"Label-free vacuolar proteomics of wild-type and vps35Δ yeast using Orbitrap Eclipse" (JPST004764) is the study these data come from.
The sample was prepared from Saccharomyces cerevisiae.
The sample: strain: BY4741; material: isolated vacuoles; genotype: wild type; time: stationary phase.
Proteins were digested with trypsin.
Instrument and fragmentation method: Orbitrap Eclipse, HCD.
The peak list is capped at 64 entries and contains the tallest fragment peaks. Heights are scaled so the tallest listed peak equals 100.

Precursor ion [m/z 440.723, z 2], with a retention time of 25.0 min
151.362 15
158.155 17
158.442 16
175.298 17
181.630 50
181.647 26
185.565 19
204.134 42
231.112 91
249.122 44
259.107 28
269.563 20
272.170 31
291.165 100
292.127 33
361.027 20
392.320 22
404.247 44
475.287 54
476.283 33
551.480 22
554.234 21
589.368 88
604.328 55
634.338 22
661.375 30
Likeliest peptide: EFEALSGK, very high, 99%
Modifications: none
Backbone bonds with an ion: 5 of 7
Organism: Saccharomyces cerevisiae
Termini: one end was not made by the enzyme
Fragment assignments: 204.13 y2, 249.12 a2, 259.11 b2-H2O, 291.17 y3, 404.25 y4, 475.29 y5, 604.33 y6